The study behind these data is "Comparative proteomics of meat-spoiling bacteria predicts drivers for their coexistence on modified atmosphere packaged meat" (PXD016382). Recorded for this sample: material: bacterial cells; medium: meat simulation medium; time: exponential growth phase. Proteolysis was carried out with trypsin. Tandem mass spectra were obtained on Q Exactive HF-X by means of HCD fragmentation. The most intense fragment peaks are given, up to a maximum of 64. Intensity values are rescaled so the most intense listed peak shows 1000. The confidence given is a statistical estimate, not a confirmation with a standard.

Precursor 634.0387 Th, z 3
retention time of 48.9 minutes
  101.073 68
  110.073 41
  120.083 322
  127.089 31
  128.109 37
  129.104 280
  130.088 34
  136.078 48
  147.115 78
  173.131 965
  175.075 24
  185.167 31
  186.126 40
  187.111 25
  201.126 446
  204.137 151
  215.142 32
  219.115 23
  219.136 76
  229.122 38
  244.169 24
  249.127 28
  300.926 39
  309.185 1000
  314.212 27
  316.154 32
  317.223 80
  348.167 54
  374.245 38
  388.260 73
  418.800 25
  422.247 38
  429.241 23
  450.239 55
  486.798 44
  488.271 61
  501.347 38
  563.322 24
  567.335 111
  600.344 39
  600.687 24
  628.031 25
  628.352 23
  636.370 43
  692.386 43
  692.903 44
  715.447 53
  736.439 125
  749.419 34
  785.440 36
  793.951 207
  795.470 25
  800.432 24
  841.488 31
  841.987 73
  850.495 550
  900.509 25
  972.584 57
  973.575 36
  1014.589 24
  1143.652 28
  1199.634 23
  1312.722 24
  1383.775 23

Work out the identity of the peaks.
129.104	y1-H2O
130.088	y1-NH3
147.115	y1
173.131	a2
186.126	y2-H2O
187.111	y2-NH3
201.126	b2
204.137	y2
229.122	internal LD
314.212	b3
316.154	internal LDS
317.223	y3
388.260	y4
429.241	b4
501.347	y5
563.322	y11-H2O²⁺
567.335	y16³⁺
628.031	parent-H2O³⁺
715.447	y7
736.439	y14²⁺
785.440	y15-NH3²⁺
793.951	y15²⁺
841.488	y16-H2O²⁺
841.987	y16-NH3²⁺
850.495	y16²⁺
1143.652	y11

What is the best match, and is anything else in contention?
TVLDSLKENGKDVIAIGK
Reliability: almost certain, 99%